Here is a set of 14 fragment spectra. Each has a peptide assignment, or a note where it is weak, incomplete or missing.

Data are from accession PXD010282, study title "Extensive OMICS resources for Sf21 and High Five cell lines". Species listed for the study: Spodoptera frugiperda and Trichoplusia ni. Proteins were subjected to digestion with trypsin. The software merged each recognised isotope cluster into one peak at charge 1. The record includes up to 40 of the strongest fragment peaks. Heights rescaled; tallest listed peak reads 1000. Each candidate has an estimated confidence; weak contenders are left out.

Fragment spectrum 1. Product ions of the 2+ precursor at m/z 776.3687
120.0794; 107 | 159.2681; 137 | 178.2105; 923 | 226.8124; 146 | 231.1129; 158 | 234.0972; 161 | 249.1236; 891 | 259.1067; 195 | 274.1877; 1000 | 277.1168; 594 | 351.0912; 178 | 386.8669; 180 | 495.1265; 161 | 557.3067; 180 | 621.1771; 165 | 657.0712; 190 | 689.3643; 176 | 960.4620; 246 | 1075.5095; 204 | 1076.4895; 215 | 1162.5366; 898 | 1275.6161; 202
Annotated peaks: y2 at 274.19, y5 at 557.31, y9 at 960.46, y10 at 1075.51, y11 at 1162.54, y12 at 1275.62, b2 at 277.12, b2-H2O at 259.11, a2 at 249.12, Imm-F at 120.08
Best candidate: EFLSN[+0.9840]TSNTPADVR
Probability: 85%
Other candidates: another sequence or form (confidence 15%)
Residues whose order the peaks leave open: E1-F2, T6-T9, P10-D12, V13-R14

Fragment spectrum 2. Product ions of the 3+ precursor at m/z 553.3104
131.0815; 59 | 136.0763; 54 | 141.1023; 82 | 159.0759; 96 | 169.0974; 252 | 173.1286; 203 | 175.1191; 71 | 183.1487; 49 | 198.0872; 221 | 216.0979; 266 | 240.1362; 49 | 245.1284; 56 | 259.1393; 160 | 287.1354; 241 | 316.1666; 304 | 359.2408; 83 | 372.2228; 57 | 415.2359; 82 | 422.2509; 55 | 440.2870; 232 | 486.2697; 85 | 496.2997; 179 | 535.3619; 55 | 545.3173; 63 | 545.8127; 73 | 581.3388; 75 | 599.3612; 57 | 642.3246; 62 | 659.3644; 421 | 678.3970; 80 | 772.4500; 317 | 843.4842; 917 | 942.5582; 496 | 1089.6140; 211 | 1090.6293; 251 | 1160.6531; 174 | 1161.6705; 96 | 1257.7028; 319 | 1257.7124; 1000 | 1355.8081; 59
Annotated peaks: y1 at 175.12, y3 at 359.24, y4 at 496.30, y5 at 659.36, y6 at 772.45, y7 at 843.48, y7^2 at 422.25, y8 at 942.56, y9 at 1089.61, y9^2 at 545.32, y10 at 1160.65, y11 at 1257.71, b2 at 159.08, b3 at 216.10, b4 at 287.14, y4-NH3^2 at 240.14, b3-H2O at 198.09, a2 at 131.08, a4 at 259.14, int(PA-CO) at 141.10, int(PA) at 169.10, int(PAF) at 316.17, int(PAFV) at 415.24, int(PAFVA) at 486.27, Imm-Y at 136.08
Best candidate: ASGALPAFVALYHALR at M+1
Probability: 90%
Other candidates: n/a
Organism: Trichoplusia ni
Residues whose order the peaks leave open: A1-S2, A14-L15

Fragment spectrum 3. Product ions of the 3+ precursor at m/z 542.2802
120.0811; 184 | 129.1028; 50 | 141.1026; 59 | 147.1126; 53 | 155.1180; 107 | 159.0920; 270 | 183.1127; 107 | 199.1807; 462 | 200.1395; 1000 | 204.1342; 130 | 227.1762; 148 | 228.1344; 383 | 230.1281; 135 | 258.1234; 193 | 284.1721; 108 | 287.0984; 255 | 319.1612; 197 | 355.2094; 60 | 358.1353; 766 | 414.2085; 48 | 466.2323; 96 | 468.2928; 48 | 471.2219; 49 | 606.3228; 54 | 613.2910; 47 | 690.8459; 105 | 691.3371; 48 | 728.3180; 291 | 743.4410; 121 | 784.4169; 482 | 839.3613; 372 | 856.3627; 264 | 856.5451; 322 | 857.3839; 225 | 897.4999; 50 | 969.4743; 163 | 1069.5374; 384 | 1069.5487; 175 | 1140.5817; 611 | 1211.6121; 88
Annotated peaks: y1 at 147.11, y2 at 284.17, y3 at 355.21, y4 at 468.29, y7 at 784.42, y8 at 897.50, y10 at 1069.55, y11 at 1140.58, y12 at 1211.61, y12^2 at 606.32, b2 at 228.13, b3 at 414.21, y1-H2O at 129.10, y13-NH3^2 at 690.85, a2 at 200.14, int(WA-CO) at 230.13, int(WA) at 258.12, Imm-W at 159.09
Best candidate: NIWAAN[+0.9840]GIGC[+57.0215]VLAHK
Probability: 98%
Other candidates: n/a
Residues whose order the peaks leave open: N1-I2, N6-G7, G9-V11

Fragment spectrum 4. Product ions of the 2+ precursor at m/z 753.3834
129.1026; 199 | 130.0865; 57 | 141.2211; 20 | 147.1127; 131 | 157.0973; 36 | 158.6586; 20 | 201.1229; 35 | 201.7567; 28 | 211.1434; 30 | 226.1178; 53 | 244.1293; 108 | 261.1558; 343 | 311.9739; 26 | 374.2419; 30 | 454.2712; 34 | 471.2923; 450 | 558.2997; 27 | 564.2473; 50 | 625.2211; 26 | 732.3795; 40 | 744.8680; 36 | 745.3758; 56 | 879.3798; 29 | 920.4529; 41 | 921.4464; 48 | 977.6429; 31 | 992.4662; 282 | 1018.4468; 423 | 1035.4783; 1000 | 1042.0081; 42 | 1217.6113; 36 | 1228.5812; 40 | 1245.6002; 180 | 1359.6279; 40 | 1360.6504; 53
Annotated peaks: y1 at 147.11, y2 at 261.16, y3 at 374.24, y4 at 471.29, b1 at 157.10, b2 at 244.13, b7 at 920.45, b8 at 1035.48, b10 at 1245.60, y1-NH3 at 130.09, y4-NH3 at 454.27, b2-H2O at 226.12, b8-NH3 at 1018.45, b10-NH3 at 1228.58, a1 at 129.10, a10 at 1217.61, precursor-NH3^2 at 744.87, int(SI) at 201.12, int(PL) at 211.14, precursor-NH3^2 13C at 745.38
Best candidate: [+43.0058]-LSIDRYEDPLNK
Probability: 90%
Other candidates: n/a
Organism: Trichoplusia ni
Residues whose order the peaks leave open: I3-E7

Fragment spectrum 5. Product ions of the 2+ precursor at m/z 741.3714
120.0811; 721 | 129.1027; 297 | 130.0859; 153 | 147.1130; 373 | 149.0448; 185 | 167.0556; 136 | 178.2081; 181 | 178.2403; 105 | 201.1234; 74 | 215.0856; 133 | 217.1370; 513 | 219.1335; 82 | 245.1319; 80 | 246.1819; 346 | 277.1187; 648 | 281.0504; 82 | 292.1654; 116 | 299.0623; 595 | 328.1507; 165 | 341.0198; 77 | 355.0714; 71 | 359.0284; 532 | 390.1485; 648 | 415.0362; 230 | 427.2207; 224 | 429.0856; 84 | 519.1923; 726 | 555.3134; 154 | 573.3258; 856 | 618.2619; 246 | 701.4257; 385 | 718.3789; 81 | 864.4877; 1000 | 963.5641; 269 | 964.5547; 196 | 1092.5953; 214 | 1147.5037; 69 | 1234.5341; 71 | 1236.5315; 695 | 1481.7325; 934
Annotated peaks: y1 at 147.11, y2 at 246.18, y5 at 573.33, y6 at 701.43, y7 at 864.49, y8 at 963.56, y9 at 1092.60, b3 at 390.15, b4 at 519.19, b5 at 618.26, y1-H2O at 129.10, y1-NH3 at 130.09, y5-H2O at 555.31, a2 at 215.09, precursor at 1481.73, int(FE) at 277.12, int(YK) at 292.17, int(PTE) at 328.15, int(PTEV) at 427.22, Imm-F at 120.08
Best candidate: C[+39.9949]VFEVYKPTEVK
Probability: 70%
Other candidates: another sequence or form (confidence 30%)

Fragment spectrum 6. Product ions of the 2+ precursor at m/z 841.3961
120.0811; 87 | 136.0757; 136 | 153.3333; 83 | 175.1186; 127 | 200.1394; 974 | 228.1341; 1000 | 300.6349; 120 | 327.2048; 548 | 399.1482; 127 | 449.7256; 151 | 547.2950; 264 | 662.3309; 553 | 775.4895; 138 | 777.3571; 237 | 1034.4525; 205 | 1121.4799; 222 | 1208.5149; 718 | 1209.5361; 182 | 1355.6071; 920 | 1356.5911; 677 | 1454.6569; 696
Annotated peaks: y1 at 175.12, y4 at 547.30, y5 at 662.33, y6 at 777.36, y9 at 1034.45, y10 at 1121.48, y11 at 1208.51, y12 at 1355.61, y13 at 1454.66, b2 at 228.13, b3 at 327.20, a2 at 200.14, Imm-F at 120.08
Best candidate: NIVFSSGAEN[+0.9840]DMQIR
Probability: 99%
Other candidates: n/a
Organism: Trichoplusia ni
Residues whose order the peaks leave open: N1-I2, G7-E9, M12-I14

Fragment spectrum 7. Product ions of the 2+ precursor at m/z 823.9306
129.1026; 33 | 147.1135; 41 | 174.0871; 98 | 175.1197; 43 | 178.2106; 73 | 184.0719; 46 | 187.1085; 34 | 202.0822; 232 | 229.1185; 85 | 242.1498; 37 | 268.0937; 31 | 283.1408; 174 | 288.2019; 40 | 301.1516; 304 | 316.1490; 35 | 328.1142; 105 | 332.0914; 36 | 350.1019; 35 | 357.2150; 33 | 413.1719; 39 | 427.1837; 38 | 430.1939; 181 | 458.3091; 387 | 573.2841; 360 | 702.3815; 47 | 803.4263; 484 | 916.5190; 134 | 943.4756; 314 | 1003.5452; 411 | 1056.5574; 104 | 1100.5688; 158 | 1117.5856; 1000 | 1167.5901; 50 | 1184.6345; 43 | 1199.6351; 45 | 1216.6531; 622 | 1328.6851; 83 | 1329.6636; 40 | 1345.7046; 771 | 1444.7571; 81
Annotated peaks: y1 at 175.12, y2 at 288.20, y4 at 458.31, y6 at 702.38, y7 at 803.43, y8 at 916.52, y9 at 1003.55, y10 at 1117.59, y11 at 1216.65, y12 at 1345.70, y13 at 1444.76, b2 at 202.08, b3 at 301.15, b4 at 430.19, y10-NH3 at 1100.57, y11-NH3 at 1199.64, y12-NH3 at 1328.69, b2-H2O at 184.07, b3-H2O at 283.14, b4-NH3 at 413.17, a2 at 174.09, int(SV) at 187.11, int(VE) at 229.12, int(SVE) at 316.15
Best candidate: NSVEVNSITEDGILR at M+1
Probability: 90%
Other candidates: n/a
Organism: Trichoplusia ni
Residues whose order the peaks leave open: N1-S2, E10-D11, G12-I13

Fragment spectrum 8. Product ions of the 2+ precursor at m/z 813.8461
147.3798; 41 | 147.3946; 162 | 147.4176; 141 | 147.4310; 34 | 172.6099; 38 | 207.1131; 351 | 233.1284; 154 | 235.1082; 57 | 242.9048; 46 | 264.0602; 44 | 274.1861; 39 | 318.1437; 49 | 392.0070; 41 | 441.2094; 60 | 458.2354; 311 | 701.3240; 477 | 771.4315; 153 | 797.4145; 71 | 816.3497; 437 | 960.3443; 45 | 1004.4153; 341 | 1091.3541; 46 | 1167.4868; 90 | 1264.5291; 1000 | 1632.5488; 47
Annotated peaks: y4 at 458.24, y7 at 701.32, y8 at 816.35, y10 at 1004.42, y11 at 1167.49, y12 at 1264.53, b2 at 235.11, y4-NH3 at 441.21, a2 at 207.11, int(PYG) at 318.14
Best candidate: SFQPYGMN[+0.9840]GGEPGER
Probability: 99%
Other candidates: n/a
Organism: Trichoplusia ni
Residues whose order the peaks leave open: S1-F2, G6-M7, G9-E11, P12-R15

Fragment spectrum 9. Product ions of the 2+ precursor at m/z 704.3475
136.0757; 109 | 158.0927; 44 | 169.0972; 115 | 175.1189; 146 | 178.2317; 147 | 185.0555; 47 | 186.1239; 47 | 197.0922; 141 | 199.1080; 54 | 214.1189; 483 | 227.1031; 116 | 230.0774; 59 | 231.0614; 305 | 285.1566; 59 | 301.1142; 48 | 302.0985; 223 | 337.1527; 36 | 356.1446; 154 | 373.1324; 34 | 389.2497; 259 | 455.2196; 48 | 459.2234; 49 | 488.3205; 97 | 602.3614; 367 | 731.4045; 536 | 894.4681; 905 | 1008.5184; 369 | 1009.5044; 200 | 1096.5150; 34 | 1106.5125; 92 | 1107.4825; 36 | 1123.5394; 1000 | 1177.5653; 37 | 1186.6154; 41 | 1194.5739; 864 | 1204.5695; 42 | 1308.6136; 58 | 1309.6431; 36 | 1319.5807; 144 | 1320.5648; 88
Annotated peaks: y1 at 175.12, y3 at 389.25, y4 at 488.32, y5 at 602.36, y6 at 731.40, y7 at 894.47, y8 at 1008.52, y9 at 1123.54, y10 at 1194.57, y11 at 1308.61, b2 at 214.12, b3 at 285.16, y1-NH3 at 158.09, y9-NH3 at 1106.51, b2-NH3 at 197.09, a2 at 186.12, int(N[+0.9840]N) at 230.08, int(NAN[+0.9840]) at 301.11, Imm-Y at 136.08
Best candidate: VNAN[+0.9840]NYENVTLR
Probability: 55%
Other candidates: VNANN[+0.9840]YENVTLR (confidence 40%)
The peaks do not settle the modification site.
Organism: Trichoplusia ni

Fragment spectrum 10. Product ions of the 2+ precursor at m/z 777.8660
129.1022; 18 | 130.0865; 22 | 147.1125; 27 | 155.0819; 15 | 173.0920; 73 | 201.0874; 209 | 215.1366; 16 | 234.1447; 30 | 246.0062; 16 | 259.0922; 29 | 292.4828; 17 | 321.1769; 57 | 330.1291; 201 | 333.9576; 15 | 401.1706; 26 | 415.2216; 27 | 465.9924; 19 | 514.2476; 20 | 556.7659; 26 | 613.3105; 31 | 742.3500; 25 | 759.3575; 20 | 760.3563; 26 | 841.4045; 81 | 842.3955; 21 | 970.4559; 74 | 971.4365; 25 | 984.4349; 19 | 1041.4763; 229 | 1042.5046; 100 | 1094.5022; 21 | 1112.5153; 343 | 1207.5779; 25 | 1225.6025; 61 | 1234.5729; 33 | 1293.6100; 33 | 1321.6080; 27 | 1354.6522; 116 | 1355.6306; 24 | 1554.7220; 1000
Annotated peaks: y1 at 147.11, y2 at 234.14, y3 at 321.18, y8 at 841.40, y9 at 970.46, y10 at 1041.48, y11 at 1112.52, y11^2 at 556.77, y12 at 1225.60, y12^2 at 613.31, y13 at 1354.65, y14^2 at 742.35, b2 at 201.09, b3 at 330.13, b5 at 514.25, b12 at 1234.57, b13 at 1321.61, y1-H2O at 129.10, y1-NH3 at 130.09, y11-H2O at 1094.50, y12-H2O at 1207.58, a2 at 173.09, precursor at 1554.72, int(EE) at 259.09
Best candidate: AEEIAAEIENAASSK, carrying a sodium ion in place of a proton (+21.982 Da) at an undetermined site
Probability: 90%
Other candidates: n/a

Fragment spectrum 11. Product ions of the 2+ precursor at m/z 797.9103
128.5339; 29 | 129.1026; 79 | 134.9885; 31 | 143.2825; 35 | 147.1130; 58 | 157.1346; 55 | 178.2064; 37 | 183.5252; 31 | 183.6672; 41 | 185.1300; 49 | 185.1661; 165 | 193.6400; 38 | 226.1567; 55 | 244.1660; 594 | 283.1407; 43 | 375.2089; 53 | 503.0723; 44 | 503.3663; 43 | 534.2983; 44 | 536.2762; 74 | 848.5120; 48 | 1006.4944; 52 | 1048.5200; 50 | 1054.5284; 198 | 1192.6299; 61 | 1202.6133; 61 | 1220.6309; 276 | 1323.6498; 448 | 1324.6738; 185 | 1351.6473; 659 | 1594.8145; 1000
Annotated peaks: y1 at 147.11, y2 at 244.17, y3 at 375.21, y9 at 1054.53, b2 at 185.13, b9 at 1006.49, b11 at 1220.63, b12 at 1351.65, y1-H2O at 129.10, y2-H2O at 226.16, b11-H2O at 1202.61, a2 at 157.13, a11 at 1192.63, precursor at 1594.81
Best candidate: ALDQILNSEITMPK + a sodium ion in place of a proton (+21.982 Da) (site open)
Probability: 40%
Other candidates: another sequence or form (confidence 60%)

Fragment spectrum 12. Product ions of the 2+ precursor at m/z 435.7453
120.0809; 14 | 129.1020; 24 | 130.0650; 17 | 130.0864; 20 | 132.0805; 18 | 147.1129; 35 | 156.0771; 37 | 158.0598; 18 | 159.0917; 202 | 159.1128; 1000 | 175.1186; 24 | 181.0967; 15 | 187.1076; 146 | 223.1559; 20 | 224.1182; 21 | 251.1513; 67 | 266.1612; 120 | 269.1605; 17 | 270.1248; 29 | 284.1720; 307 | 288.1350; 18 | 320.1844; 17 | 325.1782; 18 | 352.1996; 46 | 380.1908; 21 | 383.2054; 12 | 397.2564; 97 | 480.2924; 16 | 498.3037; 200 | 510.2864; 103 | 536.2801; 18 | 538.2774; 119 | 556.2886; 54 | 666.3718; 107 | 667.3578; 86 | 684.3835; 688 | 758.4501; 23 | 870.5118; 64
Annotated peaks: y1 at 147.11, y2 at 284.17, y3 at 397.26, y4 at 498.30, y5 at 684.38, b2 at 187.11, y1-H2O at 129.10, y1-NH3 at 130.09, y2-H2O at 266.16, y4-H2O at 480.29, y5-H2O at 666.37, y5-NH3 at 667.36, a2 at 159.11, int(LH-CO) at 223.16, int(LH) at 251.15, int(WT-H2O) at 270.12, int(WT) at 288.14, int(TLH) at 352.20, int(WTLH) at 538.28, Imm-W at 159.09
Best candidate: SVWTLHK
Probability: 99%
Other candidates: n/a
Residues whose order the peaks leave open: S1-V2

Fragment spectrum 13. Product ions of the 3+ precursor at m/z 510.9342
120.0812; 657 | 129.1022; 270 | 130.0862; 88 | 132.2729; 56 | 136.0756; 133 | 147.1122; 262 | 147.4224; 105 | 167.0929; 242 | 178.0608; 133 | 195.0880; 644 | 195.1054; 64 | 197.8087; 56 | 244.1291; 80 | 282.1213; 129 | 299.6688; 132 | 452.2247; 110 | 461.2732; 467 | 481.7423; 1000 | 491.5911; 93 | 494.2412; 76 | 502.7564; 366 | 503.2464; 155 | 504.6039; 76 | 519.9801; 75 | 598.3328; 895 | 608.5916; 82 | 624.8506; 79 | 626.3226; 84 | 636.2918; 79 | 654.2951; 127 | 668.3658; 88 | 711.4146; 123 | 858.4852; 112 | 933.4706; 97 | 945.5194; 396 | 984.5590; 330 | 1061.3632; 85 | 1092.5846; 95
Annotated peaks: y1 at 147.11, y5 at 461.27, y6 at 598.33, y6^2 at 299.67, y7 at 711.41, y8 at 858.49, y9 at 945.52, y10 at 1092.58, y12^2 at 624.85, y13^2 at 668.37, y14^3 at 491.59, b2 at 195.09, b3 at 282.12, y1-H2O at 129.10, y1-NH3 at 130.09, b7-H2O at 654.30, a2 at 167.09, precursor-H2O^3 at 504.60, int(SGV) at 244.13, Imm-F at 120.08
Best candidate: GHSGVFSFIHSGGLK at M+1
Probability: 99%
Other candidates: n/a
Organism: Trichoplusia ni
Residues whose order the peaks leave open: G4-V5, S11-L14

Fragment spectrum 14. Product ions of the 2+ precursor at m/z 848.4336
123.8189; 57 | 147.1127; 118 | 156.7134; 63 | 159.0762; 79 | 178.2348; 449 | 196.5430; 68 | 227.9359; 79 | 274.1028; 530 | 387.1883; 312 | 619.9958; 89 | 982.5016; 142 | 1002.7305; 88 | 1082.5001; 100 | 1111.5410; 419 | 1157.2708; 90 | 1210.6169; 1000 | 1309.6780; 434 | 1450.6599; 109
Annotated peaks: y1 at 147.11, y9 at 982.50, y10 at 1111.54, y11 at 1210.62, y12 at 1309.68, b2 at 159.08, b3 at 274.10, b4 at 387.19
Best candidate: SADLVVEAIVENMGVK, carrying a sodium ion in place of a proton (+21.982 Da) at an undetermined site
Probability: 90%
Other candidates: n/a
Organism: Trichoplusia ni